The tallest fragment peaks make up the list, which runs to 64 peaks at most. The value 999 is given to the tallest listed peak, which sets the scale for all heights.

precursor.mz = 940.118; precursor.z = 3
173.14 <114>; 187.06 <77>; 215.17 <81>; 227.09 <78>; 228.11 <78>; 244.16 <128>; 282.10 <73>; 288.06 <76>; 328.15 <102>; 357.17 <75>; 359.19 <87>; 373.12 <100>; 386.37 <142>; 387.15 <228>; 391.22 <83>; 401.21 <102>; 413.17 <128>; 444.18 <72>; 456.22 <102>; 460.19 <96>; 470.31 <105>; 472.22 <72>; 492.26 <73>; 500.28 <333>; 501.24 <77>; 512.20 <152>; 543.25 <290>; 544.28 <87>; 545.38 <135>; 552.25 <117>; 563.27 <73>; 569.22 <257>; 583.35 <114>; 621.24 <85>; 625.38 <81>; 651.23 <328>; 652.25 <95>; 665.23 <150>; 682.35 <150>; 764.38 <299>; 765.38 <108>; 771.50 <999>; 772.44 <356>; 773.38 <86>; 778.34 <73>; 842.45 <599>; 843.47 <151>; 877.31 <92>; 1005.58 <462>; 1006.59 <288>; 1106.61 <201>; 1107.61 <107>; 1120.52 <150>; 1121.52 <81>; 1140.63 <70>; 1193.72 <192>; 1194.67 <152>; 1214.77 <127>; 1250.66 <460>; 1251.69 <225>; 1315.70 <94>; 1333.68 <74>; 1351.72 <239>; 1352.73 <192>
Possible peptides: {"VDGDIC[Trioxidation]LLNEFSITGSTYAPEGEVLK": "90%"}
Chemical formula: C122H192N28O46S; Calculated monoisotopic mass: 2817.3266 Da; Intensity explained: 69%; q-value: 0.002; Protein match: Sarcoplasmic/endoplasmic reticulum calcium ATPase 1 (ATP2A1, O14983); Protein positions: 372-397; Protein's organism: Homo sapiens; Observed mass: 2817.332 Da; Order not shown by the fragments: V1-D2, G3-D4, N9-E10, F11-I13, P20-E21, G22-K26
Fragment matches: 771.50 y7, 842.45 y8, 1005.58 y9, 1250.66 y12, 772.44 y7 13C, 500.28 b5, 651.23 b6, 764.38 b7, 1006.59 y9 13C, 1351.72 y13, 387.15 b4, 1251.69 y12 13C, 1106.61 y10, 1352.73 y13 13C, 1193.72 y11, 1194.67 y11 13C, 843.47 y8 13C, 1120.52 b10, 386.37 y7++, 545.38 y5, 244.16 a3, 765.38 b7 13C, 1107.61 y10 13C, 470.31 y4-H2O, 652.25 b6 13C, 877.31 b8, 359.19 a4 or y3, 215.17 b2, 1121.52 b10 13C, 501.24 b5 13C, 187.06 a2, 1333.68 y13-H2O, 472.22 a5

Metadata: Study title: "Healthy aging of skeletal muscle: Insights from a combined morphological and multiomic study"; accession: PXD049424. Sample from Homo sapiens. Recorded for this sample: material: skeletal muscle biopsy; clinical group: healthy (no neuromuscular disorder); extract: whole tissue protein lysate, tryptic digest. Protein digestion was performed with trypsin. Which instrument and fragmentation? Orbitrap Fusion Lumos and HCD. Low-resolution MS/MS; allow 0.5 m/z on fragment masses.